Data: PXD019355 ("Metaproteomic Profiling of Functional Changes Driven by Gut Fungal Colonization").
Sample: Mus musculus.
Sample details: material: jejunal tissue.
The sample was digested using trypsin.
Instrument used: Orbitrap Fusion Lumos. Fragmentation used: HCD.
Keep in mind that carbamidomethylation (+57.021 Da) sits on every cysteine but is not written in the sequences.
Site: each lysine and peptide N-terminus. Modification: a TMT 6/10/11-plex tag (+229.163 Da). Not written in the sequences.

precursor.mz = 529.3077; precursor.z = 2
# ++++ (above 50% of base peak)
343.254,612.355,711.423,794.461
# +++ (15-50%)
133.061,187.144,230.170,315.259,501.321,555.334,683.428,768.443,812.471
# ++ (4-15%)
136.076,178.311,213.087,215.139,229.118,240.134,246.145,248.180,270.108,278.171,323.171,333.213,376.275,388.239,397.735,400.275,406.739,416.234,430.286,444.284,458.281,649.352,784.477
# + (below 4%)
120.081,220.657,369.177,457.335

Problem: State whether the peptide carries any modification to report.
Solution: The answer is no.

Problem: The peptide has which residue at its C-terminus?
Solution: Residue: asparagine (N).

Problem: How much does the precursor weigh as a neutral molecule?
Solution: 1056.601 Da, where the mass equals 2 times (m/z − 1.00728).

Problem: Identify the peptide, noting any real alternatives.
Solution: LPDGVTIN
Est. probability: 0.99

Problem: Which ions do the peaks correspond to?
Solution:
ion	m/z
b4	612.355
b1	343.254
b6-H2O	794.461
b5	711.423
b3	555.334
whole tag	230.170
b6	812.471
a5	683.428
a1	315.259
internal TI-CO	187.144
y1	133.061
a6	784.477
internal TI	215.139
y2	246.145
y2-NH3	229.118
internal PDG	270.108
internal PD	213.087
internal PDGV	369.177

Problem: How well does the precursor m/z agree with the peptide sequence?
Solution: Using the theoretical m/z of 529.3082, one obtains an error of -0.9 ppm.

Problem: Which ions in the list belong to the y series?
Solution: y1 and y2.

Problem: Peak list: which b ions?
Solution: b1, b3, b4, b5 and b6.